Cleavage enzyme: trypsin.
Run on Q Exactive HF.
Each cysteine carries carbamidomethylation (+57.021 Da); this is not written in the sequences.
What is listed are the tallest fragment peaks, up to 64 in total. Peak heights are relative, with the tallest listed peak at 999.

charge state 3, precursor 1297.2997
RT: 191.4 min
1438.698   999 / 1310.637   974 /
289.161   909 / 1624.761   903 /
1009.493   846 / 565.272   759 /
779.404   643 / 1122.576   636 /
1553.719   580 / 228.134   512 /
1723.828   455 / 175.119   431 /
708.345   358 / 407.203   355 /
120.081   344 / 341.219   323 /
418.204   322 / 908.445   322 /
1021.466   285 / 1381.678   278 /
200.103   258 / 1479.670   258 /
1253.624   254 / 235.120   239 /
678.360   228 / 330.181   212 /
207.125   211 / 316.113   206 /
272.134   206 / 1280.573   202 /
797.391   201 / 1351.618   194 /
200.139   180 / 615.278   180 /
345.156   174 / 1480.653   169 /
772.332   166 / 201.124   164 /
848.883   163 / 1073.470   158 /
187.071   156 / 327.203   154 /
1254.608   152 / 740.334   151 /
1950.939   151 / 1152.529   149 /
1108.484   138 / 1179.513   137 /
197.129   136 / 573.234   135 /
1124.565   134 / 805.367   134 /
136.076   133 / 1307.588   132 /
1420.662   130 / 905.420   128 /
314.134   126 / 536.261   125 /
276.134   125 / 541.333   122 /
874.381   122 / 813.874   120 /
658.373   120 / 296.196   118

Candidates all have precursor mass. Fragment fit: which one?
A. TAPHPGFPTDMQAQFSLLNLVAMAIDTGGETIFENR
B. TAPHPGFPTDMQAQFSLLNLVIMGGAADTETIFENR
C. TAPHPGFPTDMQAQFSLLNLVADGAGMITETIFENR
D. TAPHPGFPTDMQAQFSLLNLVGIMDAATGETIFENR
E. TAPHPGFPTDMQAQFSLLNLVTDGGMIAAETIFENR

C fits best.

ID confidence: near certain, 99%
Peak assignments:
120.081  F immonium
175.119  y1
187.071  int AD
200.103  int QA
200.139  int LN-CO
201.124  int SL
207.125  int PH-CO
228.134  int LN
235.120  int PH
272.134  y2-NH3
276.134  int QF
289.161  y2
314.134  int PTD
327.203  int NLV
341.219  int LLN
407.203  b4
418.204  y3
536.261  int PHPGF
565.272  y4
573.234  int PTDMQ
615.278  int PGFPTD
678.360  y5
708.345  b7
740.334  b14 2+
779.404  y6
813.874  b15 2+
905.420  b17-NH3 2+
908.445  y7
1009.493  y8
1021.466  b10
1122.576  y9
1124.565  b21-H2O 2+
1253.624  y10
1280.573  b12
1310.637  y11
1351.618  b13
1381.678  y12
1438.698  y13
1479.670  b14
1553.719  y14
1624.761  y15
1723.828  y16
1950.939  y18